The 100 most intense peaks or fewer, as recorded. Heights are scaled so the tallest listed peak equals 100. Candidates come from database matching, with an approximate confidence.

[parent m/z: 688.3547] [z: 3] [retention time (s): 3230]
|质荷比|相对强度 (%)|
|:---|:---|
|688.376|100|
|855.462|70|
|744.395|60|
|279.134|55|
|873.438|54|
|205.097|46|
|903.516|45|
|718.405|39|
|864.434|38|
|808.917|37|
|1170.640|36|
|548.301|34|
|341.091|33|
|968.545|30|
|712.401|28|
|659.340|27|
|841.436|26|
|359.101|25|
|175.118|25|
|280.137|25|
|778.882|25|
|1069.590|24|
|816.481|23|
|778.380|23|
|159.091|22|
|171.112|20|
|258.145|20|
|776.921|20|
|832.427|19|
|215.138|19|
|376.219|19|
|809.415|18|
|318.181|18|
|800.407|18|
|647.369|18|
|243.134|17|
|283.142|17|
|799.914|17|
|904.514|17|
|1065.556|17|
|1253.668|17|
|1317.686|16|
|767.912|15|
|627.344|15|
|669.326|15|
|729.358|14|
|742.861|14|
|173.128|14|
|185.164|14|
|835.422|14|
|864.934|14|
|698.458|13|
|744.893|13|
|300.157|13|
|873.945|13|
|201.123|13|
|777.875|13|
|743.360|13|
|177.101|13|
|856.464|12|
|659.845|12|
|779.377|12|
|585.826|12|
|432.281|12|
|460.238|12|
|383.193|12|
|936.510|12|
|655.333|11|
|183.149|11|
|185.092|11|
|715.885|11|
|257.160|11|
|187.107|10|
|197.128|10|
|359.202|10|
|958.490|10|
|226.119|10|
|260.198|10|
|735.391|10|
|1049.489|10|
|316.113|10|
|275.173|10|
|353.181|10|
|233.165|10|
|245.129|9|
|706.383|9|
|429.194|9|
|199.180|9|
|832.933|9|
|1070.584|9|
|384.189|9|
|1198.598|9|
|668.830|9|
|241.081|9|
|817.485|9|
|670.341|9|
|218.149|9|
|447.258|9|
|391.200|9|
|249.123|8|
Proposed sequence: FGIEEGLM[Oxidation]TTIHAVTATQK (confident)
Modified residues: oxidation on M8 | Calculated mass: 2062.0405 Da | Precursor error: +0.9 ppm | Share of listed intensity explained: 51% | Observed mass: 2062.042 Da
Peak labels: [(855.462, "y(8)"), (744.395, "y(14)(2+)"), (873.438, "y(16)(2+)"), (205.097, "b(2)"), (718.405, "y(7)"), (864.434, "y(16)-18(2+)"), (808.917, "b(15)(2+)"), (1170.640, "y(11)"), (548.301, "y(5)"), (968.545, "y(9)"), (712.401, "y(14)-64(2+)"), (659.340, "y(12)(2+)"), (841.436, "y(16)-64(2+)"), (1069.590, "y(10)"), (171.112, "internal-GI"), (258.145, "y(2)-17"), (215.138, "internal-TI"), (376.219, "y(3)"), (809.415, "b(15)(2+) iso1"), (318.181, "b(3)"), (647.369, "y(6)"), (243.134, "internal-IE"), (799.914, "y(15)-18(2+)"), (1317.686, "y(12)"), (627.344, "y(12)-64(2+)"), (173.128, "internal-VT-28"), (835.422, "b(16)-18(2+)"), (864.934, "y(16)-18(2+) iso1"), (744.893, "y(14)(2+) iso1"), (300.157, "internal-GIE"), (873.945, "y(16)(2+) iso1"), (201.123, "internal-VT"), (177.101, "a(2)"), (856.464, "y(8) iso1"), (659.845, "y(12)(2+) iso1"), (585.826, "y(11)(2+)"), (715.885, "y(13)(2+)"), (257.160, "y(2)-18"), (197.128, "internal-TI-18"), (958.490, "y(18)(2+)"), (735.391, "y(14)-18(2+)"), (316.113, "internal-EEG"), (275.173, "y(2)"), (429.194, "internal-GIEE"), (447.258, "y(4)")]

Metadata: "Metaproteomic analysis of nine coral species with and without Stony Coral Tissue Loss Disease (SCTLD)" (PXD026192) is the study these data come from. The enzyme used for digestion was trypsin. Which instrument? Orbitrap Fusion Lumos.